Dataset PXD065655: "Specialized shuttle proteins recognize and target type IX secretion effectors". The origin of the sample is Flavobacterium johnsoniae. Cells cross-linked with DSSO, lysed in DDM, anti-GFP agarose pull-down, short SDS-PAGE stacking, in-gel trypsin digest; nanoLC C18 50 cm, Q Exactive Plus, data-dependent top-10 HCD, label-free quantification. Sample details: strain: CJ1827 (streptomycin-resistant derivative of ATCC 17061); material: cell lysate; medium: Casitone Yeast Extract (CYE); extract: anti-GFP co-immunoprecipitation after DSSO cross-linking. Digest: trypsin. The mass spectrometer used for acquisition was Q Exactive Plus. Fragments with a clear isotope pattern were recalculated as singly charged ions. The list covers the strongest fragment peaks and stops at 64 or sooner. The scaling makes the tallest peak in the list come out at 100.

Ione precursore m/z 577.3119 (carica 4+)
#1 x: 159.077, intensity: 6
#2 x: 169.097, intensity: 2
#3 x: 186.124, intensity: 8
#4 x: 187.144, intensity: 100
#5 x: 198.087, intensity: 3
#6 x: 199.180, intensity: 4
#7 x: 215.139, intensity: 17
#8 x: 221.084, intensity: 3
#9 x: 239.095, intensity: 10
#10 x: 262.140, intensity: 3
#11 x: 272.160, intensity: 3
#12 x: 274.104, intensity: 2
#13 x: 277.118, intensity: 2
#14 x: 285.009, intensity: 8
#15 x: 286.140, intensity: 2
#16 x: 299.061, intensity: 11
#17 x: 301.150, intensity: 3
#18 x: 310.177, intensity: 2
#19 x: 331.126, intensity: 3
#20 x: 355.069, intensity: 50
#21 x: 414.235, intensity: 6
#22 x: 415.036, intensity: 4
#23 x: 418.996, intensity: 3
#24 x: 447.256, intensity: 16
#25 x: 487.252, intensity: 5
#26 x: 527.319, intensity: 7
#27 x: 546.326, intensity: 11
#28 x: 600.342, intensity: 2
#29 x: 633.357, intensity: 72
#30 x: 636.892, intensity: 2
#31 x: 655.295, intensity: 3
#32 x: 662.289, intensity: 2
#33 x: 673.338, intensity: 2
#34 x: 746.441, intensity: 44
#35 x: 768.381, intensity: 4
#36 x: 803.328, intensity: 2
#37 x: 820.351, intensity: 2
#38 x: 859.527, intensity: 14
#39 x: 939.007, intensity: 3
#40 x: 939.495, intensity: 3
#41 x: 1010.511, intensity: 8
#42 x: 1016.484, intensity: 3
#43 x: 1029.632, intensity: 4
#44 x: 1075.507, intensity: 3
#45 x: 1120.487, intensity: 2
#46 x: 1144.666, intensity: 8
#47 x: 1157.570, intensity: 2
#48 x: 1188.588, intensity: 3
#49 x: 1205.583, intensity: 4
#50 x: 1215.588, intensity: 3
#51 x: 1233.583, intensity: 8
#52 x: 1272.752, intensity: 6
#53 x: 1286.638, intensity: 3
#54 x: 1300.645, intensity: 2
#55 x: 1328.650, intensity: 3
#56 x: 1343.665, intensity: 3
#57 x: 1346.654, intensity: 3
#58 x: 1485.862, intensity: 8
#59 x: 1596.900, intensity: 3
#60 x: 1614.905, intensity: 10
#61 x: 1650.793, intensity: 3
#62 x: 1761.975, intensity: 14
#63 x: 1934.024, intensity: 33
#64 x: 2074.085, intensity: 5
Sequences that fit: {"TLGTGDFENVKDGLLISVK[+57.0215]DK": "doubtful, 35%", "TLGTGDFENVKDGLLISVKD[+57.0215]K": "doubtful, 35%"}
The doubt is over which residue is modified.
Neutral mass: 2305.218 Da
Assigned peaks for the leading candidate:
* 159.077 = internal GT
* 187.144 = a2
* 215.139 = b2
* 262.140 = y2
* 272.160 = b3
* 274.104 = internal TGD
* 277.118 = internal FE
* 286.140 = internal DGL
* 301.150 = internal K[+57.0215]D
* 331.126 = internal GTGD
* 414.235 = internal KDGL
* 447.256 = y3
* 487.252 = internal SVK[+57.0215]D
* 546.326 = y4
* 633.357 = y5
* 746.441 = y6
* 859.527 = y7
* 939.007 = y16²⁺
* 1029.632 = y9
* 1144.666 = y10
* 1272.752 = y11
* 1485.862 = y13
* 1596.900 = y14-H2O
* 1614.905 = y14
* 1761.975 = y15
* 1934.024 = y17
* 2074.085 = y19-H2O